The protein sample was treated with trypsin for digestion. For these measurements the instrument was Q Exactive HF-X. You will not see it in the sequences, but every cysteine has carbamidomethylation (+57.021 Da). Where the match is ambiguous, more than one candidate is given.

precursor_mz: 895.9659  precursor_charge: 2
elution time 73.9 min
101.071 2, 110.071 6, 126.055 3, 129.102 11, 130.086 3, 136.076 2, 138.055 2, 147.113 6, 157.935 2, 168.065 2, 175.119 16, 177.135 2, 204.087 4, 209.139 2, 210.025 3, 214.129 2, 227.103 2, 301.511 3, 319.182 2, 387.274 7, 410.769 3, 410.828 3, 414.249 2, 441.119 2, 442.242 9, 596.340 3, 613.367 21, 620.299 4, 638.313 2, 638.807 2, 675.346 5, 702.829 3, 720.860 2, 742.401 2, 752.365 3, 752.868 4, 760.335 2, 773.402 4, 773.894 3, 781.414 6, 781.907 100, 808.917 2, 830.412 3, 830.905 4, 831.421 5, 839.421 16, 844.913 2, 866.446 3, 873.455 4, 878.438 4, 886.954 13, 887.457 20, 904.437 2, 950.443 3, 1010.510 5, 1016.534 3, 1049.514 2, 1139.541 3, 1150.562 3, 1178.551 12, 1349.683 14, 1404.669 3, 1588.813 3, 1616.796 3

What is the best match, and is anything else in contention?
IN[Deamidated]GRPIEHMEPEVLR (firm, 99%)

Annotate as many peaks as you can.
110.071	immonium H
175.119	y1
214.129	int GR
227.103	int EP
387.274	y3
414.249	a4
442.242	b4
596.340	y5-NH3
613.367	y5
638.313	b11 2+
675.346	y11 2+
702.829	b12 2+
742.401	y6
752.365	b13 2+
752.868	b13 2+ M+1
773.402	y13-NH3 2+
781.414	b7
781.907	y13 2+
808.917	b14 2+
830.412	y14-H2O 2+
830.905	y14-NH3 2+
839.421	y14 2+
873.455	y7
886.954	p-H2O 2+
887.457	p-NH3 2+
1010.510	y8
1049.514	b9
1139.541	y9
1150.562	a10
1178.551	b10
1349.683	y11
1404.669	b12
1588.813	a14
1616.796	b14